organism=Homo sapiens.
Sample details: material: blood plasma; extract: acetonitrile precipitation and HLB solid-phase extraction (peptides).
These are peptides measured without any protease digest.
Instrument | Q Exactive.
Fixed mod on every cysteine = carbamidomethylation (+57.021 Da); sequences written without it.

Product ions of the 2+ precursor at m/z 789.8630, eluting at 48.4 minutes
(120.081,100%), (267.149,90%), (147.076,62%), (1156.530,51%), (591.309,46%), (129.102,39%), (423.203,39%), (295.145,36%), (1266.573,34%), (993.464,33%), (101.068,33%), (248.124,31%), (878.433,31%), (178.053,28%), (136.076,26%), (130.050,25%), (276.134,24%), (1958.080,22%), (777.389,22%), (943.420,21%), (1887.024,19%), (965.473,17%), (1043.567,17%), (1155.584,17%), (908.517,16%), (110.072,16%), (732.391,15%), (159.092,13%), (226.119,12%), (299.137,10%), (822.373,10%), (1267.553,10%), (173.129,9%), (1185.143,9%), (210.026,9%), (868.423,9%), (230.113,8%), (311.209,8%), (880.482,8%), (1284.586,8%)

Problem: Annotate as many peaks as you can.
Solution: 120.081 -> F immonium, 130.050 -> y1-NH3, 136.076 -> Y immonium, 147.076 -> y1, 159.092 -> W immonium, 230.113 -> y2-H2O, 248.124 -> y2, 267.149 -> a2, 276.134 -> internal FQ, 295.145 -> b2, 423.203 -> b3, 591.309 -> y5, 777.389 -> y6, 878.433 -> y7, 993.464 -> y8, 1156.530 -> y9, 1266.573 -> y10-H2O, 1267.553 -> y10-NH3, 1284.586 -> y10

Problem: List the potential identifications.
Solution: FFQYDTWKQSTQ
Est. probability: 0.99